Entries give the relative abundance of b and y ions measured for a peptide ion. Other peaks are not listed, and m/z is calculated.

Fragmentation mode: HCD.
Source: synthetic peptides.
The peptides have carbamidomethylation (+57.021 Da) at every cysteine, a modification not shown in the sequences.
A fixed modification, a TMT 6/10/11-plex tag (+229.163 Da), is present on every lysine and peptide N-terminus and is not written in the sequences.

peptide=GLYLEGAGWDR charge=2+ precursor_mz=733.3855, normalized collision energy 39
[175.119] 100 = y_1
[287.192] 36 = b_1
[290.146] 5 = y_2
[400.276] 40 = b_2
[476.225] 2 = y_3
[533.247] 6 = y_4
[563.339] 51 = b_3
[604.284] 5 = y_5
[661.305] 41 = y_6
[676.423] 29 = b_4
[790.348] 11 = y_7
[805.466] 25 = b_5
[862.487] 21 = b_6
[903.432] 10 = y_8
[933.524] 14 = b_7
[990.546] 16 = b_8
[1066.495] 13 = y_9
[1176.625] 2 = b_9
[1179.579] 4 = y_10
[1291.652] 8 = b_10

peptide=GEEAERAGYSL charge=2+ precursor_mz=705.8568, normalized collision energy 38
[132.102] 26 = y_1
[219.134] 98 = y_2
[287.192] 35 = b_1
[382.197] 6 = y_3
[416.234] 70 = b_2
[451.232] 85 = b_6^2
[486.751] 12 = b_7^2
[510.256] 4 = y_5
[515.262] 22 = b_8^2
[545.277] 100 = b_3
[596.793] 32 = b_9^2
[616.314] 96 = b_4
[640.309] 62 = b_10^2
[666.357] 64 = y_6
[745.357] 79 = b_5
[795.400] 8 = y_7
[866.437] 49 = y_8
[901.458] 2 = b_6
[995.479] 37 = y_9
[1029.516] 3 = b_8
[1124.522] 15 = y_10

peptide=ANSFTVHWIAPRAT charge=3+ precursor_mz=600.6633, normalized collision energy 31
[120.066] 5 = y_1
[301.207] 3 = b_1
[444.257] 17 = y_4
[476.262] 49 = y_8^2
[493.766] 82 = b_7^2
[502.282] 7 = b_3
[515.294] 53 = y_5
[586.806] 30 = b_8^2
[628.378] 86 = y_6
[643.348] 9 = b_9^2
[649.351] 11 = b_4
[678.867] 9 = b_10^2
[750.398] 43 = b_5
[805.444] 3 = b_12^2
[814.457] 100 = y_7
[849.467] 86 = b_6
[951.516] 20 = y_8
[986.526] 9 = b_7
[1050.584] 3 = y_9

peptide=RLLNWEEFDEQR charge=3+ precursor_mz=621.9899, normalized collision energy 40
[175.119] 67 = y_1
[193.639] 26 = b_1^2
[250.181] 6 = b_2^2
[303.178] 100 = y_2
[306.723] 6 = b_3^2
[363.745] 32 = b_4^2
[386.271] 14 = b_1
[432.220] 77 = y_3
[456.784] 20 = b_5^2
[521.306] 56 = b_6^2
[547.247] 30 = y_4
[585.827] 58 = b_7^2
[612.439] 9 = b_3
[659.361] 10 = b_8^2
[694.315] 46 = y_5
[716.875] 64 = b_9^2
[726.482] 30 = b_4
[781.396] 9 = b_10^2
[823.358] 55 = y_6
[845.425] 5 = b_11^2
[912.562] 8 = b_5
[952.401] 39 = y_7
[1041.604] 11 = b_6
[1138.480] 14 = y_8
[1170.647] 10 = b_7
[1252.523] 7 = y_9
[1317.715] 1 = b_8
[1365.607] 3 = y_10
[1432.742] 5 = b_9
[1478.691] 2 = y_11

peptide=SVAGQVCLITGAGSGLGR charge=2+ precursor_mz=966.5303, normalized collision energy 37
[175.119] 27 = y_1
[232.140] 9 = y_2
[317.202] 100 = b_1
[345.224] 4 = y_3
[402.246] 11 = y_4
[416.271] 77 = b_2
[487.308] 54 = b_3
[489.278] 7 = y_5
[544.329] 32 = b_4
[546.299] 16 = y_6
[617.337] 10 = y_7
[672.388] 78 = b_5
[674.358] 27 = y_8
[771.456] 43 = b_6
[775.406] 42 = y_9
[888.490] 24 = y_10
[931.487] 44 = b_7
[1001.574] 19 = y_11
[1044.571] 30 = b_8
[1157.655] 18 = b_9
[1161.604] 40 = y_12
[1258.703] 6 = b_10
[1260.673] 24 = y_13
[1315.724] 4 = b_11
[1386.761] 4 = b_12
[1388.731] 10 = y_14
[1443.783] 1 = b_13
[1445.753] 30 = y_15
[1516.790] 33 = y_16
[1530.815] 1 = b_14
[1615.858] 10 = y_17
[1757.942] 6 = b_17

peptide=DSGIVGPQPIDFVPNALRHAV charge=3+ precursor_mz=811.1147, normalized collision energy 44
[345.197] 18 = b_1
[432.229] 12 = b_2
[439.254] 2 = y_8^2
[482.283] 4 = y_4
[489.251] 75 = b_3
[595.367] 3 = y_5
[602.335] 100 = b_4
[666.405] 4 = y_6
[701.403] 42 = b_5
[758.425] 40 = b_6
[780.448] 4 = y_7
[855.477] 2 = b_7
[877.500] 32 = y_8
[976.569] 3 = y_9
[983.536] 11 = b_8
[1123.637] 7 = y_10
[1238.664] 4 = y_11
[1351.748] 1 = y_12
[1448.801] 4 = y_13

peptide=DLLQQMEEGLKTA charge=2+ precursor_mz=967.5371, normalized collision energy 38
[345.197] 100 = b_1
[458.281] 63 = b_2
[548.361] 23 = y_3
[571.365] 47 = b_3
[661.445] 7 = y_4
[699.424] 33 = b_4
[718.466] 22 = y_5
[827.482] 21 = b_5
[847.509] 10 = y_6
[872.489] 5 = b_11^2
[958.523] 17 = b_6
[976.551] 8 = y_7
[1087.566] 10 = b_7
[1107.592] 10 = y_8
[1216.608] 6 = b_8
[1235.650] 6 = y_9
[1273.630] 7 = b_9
[1363.709] 5 = y_10
[1386.714] 3 = b_10
[1476.793] 2 = y_11

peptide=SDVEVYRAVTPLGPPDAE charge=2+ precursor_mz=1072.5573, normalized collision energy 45
[148.060] 10 = y_1
[219.098] 6 = y_2
[317.202] 8 = b_1
[334.124] 4 = y_3
[431.177] 37 = y_4
[432.229] 75 = b_2
[528.230] 48 = y_5
[531.298] 36 = b_3
[585.251] 5 = y_6
[624.843] 3 = b_9^2
[660.340] 100 = b_4
[675.367] 3 = b_10^2
[723.893] 2 = b_11^2
[759.409] 51 = b_5
[780.435] 2 = b_12^2
[795.388] 1 = y_8
[922.472] 14 = b_6
[1078.573] 3 = b_7
[1149.610] 2 = b_8

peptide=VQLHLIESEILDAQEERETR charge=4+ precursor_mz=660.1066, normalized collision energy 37
[175.119] 6 = y_1
[276.167] 18 = y_2
[281.159] 2 = y_4^2
[329.239] 3 = b_1
[345.680] 4 = y_5^2
[354.224] 100 = b_4^2
[405.209] 2 = y_3
[410.766] 30 = b_5^2
[457.297] 18 = b_2
[467.308] 6 = b_6^2
[509.749] 37 = y_8^2
[531.829] 7 = b_7^2
[561.310] 2 = y_4
[567.263] 3 = y_9^2
[570.381] 39 = b_3
[575.345] 2 = b_8^2
[623.805] 5 = y_10^2
[639.866] 4 = b_9^2
[680.347] 6 = y_11^2
[690.353] 2 = y_5
[707.440] 10 = b_4
[744.868] 3 = y_12^2
[788.384] 14 = y_13^2
[820.524] 2 = b_5
[852.905] 17 = y_14^2
[909.447] 16 = y_15^2
[965.989] 7 = y_16^2
[1018.491] 1 = y_8

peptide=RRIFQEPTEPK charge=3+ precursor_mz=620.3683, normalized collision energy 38
[237.168] 7 = y_2^2
[271.690] 6 = b_2^2
[376.276] 18 = y_1
[386.271] 3 = b_1
[400.739] 8 = y_5^2
[401.766] 3 = b_4^2
[465.795] 16 = b_5^2
[473.328] 100 = y_2
[530.317] 77 = b_6^2
[578.843] 6 = b_7^2
[602.371] 12 = y_3
[629.367] 3 = b_8^2
[693.888] 36 = b_9^2
[703.419] 9 = y_4
[737.417] 7 = y_10^2
[742.415] 3 = b_10^2
[800.472] 49 = y_5
[929.514] 3 = y_6
[1059.626] 4 = b_6

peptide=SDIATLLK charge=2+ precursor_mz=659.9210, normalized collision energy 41
[317.202] 13 = b_1
[376.276] 47 = y_1
[432.229] 100 = b_2
[489.360] 31 = y_2
[545.313] 27 = b_3
[602.444] 18 = y_3
[616.350] 33 = b_4
[703.492] 23 = y_4
[717.398] 39 = b_5
[774.529] 22 = y_5
[830.482] 28 = b_6
[887.613] 15 = y_6
[943.566] 17 = b_7
[1002.640] 5 = y_7